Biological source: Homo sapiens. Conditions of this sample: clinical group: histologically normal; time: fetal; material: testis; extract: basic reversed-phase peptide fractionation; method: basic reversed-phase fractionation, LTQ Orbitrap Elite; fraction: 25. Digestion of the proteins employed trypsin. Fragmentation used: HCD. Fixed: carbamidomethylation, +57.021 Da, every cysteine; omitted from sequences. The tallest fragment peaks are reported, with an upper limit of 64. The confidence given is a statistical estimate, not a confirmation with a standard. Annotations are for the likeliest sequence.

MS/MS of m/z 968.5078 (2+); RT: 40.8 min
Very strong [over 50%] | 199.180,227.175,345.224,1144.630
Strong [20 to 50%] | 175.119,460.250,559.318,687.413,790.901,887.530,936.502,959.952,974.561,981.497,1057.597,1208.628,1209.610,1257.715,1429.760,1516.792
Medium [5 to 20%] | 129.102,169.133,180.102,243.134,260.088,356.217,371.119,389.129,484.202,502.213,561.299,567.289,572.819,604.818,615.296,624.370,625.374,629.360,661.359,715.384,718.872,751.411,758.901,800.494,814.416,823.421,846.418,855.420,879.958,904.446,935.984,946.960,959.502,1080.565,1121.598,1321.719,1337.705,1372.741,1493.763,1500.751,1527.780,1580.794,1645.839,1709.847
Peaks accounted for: y1 = 175.12, a2 = 199.18, b2 = 227.18, int LE = 243.13, int SGD = 260.09, y3 = 345.22, b3 = 356.22, int ESGD = 389.13, y4 = 460.25, y5 = 559.32, y10^2+ = 561.30, y11-64^2+ = 572.82, y11^2+ = 604.82, b6 = 615.30, y12-64^2+ = 629.36, y12^2+ = 661.36, y6 = 687.41, y13^2+ = 718.87, y15-64^2+ = 758.90, y15^2+ = 790.90, y7 = 800.49, y16-64^2+ = 823.42, y16-18^2+ = 846.42, y16^2+ = 855.42, y8 = 887.53, parent-64^2+ = 936.50, parent-18^2+ = 959.50, y9 = 974.56, y10-64 = 1057.60, y10 = 1121.60, y11-64 = 1144.63, y11 = 1208.63, y12-64 = 1257.72, y12 = 1321.72, y13-64 = 1372.74, y14-64 = 1429.76, y14 = 1493.76, y15-64 = 1516.79, b15-64 = 1527.78, y15 = 1580.79, y16-64 = 1645.84, y16 = 1709.85
Interpretation: LLESGDLSM[+15.9949]SSIKVDGIR
Reliability: secure, 99%
Next best: nothing close
PTMs: oxidation on M9 | Elemental formula: C81H142N22O30S | Error: +1.4 ppm | Taxon: Homo sapiens | Observed mass: 1935.001 Da